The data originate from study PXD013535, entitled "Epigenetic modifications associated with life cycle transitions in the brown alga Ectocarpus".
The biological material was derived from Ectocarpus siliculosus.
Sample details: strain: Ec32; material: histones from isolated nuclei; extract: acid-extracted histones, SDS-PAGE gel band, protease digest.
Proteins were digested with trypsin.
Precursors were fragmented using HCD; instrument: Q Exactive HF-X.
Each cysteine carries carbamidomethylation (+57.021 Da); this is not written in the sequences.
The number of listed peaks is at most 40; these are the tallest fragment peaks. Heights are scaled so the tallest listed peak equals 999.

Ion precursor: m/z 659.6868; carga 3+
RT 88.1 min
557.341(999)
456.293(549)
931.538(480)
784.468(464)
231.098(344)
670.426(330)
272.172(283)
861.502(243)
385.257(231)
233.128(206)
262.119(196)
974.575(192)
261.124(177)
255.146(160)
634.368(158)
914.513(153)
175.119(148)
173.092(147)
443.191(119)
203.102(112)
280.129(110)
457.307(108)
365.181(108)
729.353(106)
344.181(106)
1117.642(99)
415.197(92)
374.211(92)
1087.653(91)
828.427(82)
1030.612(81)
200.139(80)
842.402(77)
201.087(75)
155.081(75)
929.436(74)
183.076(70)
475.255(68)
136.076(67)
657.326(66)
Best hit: EAPYLTNASVFNLTALPR
Confidence: near certain
Molecular formula: C90H141N23O27 | Precursor error: +0.9 ppm | Intensity explained: 74% | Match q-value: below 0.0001 | Protein match: Mercuric reductase A (Esi_0098_0083, D7G9I3) | Protein's organism: Ectocarpus siliculosus | Precursor neutral mass: 1976.039 Da | Order taken from the database: E1-A2, P3-A8
Fragment matches:
y5: 557.341
y4: 456.293
y8: 931.538
y7: 784.468
y6: 670.426
y2: 272.172
y3: 385.257
internal PY-CO: 233.128
internal FN: 262.119
internal PY: 261.124
y2-NH3: 255.146
y8-NH3: 914.513
y1: 175.119
a2: 173.092
b4-H2O: 443.191
b3-H2O: 280.129
y10: 1117.642
internal PYL: 374.211
y9: 1030.612
b8-H2O: 842.402
b2: 201.087
b9-H2O: 929.436
b2-H2O: 183.076
internal PYLT: 475.255
Imm-Y: 136.076
b6-H2O: 657.326